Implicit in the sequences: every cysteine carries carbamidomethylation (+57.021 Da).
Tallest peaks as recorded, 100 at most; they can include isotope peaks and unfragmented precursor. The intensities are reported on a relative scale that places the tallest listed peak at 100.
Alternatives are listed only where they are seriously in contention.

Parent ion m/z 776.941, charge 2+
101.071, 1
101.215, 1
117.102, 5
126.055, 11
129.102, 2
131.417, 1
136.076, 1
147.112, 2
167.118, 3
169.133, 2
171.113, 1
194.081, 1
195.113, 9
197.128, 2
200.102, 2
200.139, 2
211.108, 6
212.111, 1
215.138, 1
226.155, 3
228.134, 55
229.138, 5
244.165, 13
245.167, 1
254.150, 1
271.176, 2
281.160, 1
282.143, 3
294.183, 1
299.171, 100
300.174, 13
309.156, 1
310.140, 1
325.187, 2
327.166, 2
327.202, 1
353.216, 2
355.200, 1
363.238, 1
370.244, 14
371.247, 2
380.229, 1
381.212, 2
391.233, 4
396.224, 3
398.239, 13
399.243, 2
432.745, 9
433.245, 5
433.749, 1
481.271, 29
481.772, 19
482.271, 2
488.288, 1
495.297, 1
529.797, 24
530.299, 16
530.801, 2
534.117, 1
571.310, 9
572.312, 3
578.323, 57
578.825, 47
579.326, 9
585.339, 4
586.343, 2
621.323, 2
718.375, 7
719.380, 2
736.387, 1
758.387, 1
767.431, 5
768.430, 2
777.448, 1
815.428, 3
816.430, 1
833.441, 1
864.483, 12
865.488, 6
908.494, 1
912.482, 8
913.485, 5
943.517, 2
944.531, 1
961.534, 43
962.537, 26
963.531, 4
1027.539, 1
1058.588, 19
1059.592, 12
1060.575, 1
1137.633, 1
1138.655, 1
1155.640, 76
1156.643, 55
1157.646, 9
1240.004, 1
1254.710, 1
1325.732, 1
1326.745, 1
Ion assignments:
147.112  y_1
244.165  y_2
571.310  y_5
767.431  y_7
864.483  y_8
432.745  y_8²⁺
961.534  y_9
481.271  y_9²⁺
1058.588  y_10
529.797  y_10²⁺
1155.640  y_11
578.323  y_11²⁺
1254.710  y_12
228.134  b_2
299.171  b_3
398.239  b_4
495.297  b_5
129.102  y_1-H2O
226.155  y_2-H2O
355.200  y_3-H2O
943.517  y_9-H2O
1137.633  y_11-H2O
211.108  b_2-NH3
281.160  b_3-H2O
282.143  b_3-NH3
380.229  b_4-H2O
381.212  b_4-NH3
200.139  a_2
271.176  a_3
370.244  a_4
167.118  int(PP-CO)
169.133  int(VP-CO)
171.113  int(AV)
195.113  int(PP)
197.128  int(VP)
200.102  int(QA)
294.183  int(VPP)
391.233  int(VPPP)
396.224  int(QAVP)
488.288  int(PPPPV)
585.339  int(PPPPPV)
621.323  int(PPVPTE)
101.071  imm Q
212.111  b_2-NH3 M+1
229.138  b_2 M+1
245.167  y_2 M+1
300.174  b_3 M+1
371.247  a_4 M+1
399.243  b_4 M+1
433.245  y_8²⁺ M+1
433.749  y_8²⁺ M+2
481.772  y_9²⁺ M+1
482.271  y_9²⁺ M+2
530.299  y_10²⁺ M+1
530.801  y_10²⁺ M+2
572.312  y_5 M+1
578.825  y_11²⁺ M+1
579.326  y_11²⁺ M+2
586.343  int(PPPPPV) M+1
768.430  y_7 M+1
865.488  y_8 M+1
962.537  y_9 M+1
1059.592  y_10 M+1
1156.643  y_11 M+1
1157.646  y_11 M+2
Ranking:
1) VQAVPPPPPVPTEPK (near certain, 99%)
Modified residues: none
Explained intensity: 92%
Bonds covered: 10 of 14
From protein: Splicing factor 3A subunit 1 (SF3A1, Q15459)
Organism: Homo sapiens
Observed mass: 1551.867 Da
Order not shown by the fragments: V1-Q2, P9-V10, P11-E13

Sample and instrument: Species of origin: Homo sapiens. Conditions of this sample: method: Q Exactive, LC-MS/MS. Method used for fragmentation: HCD.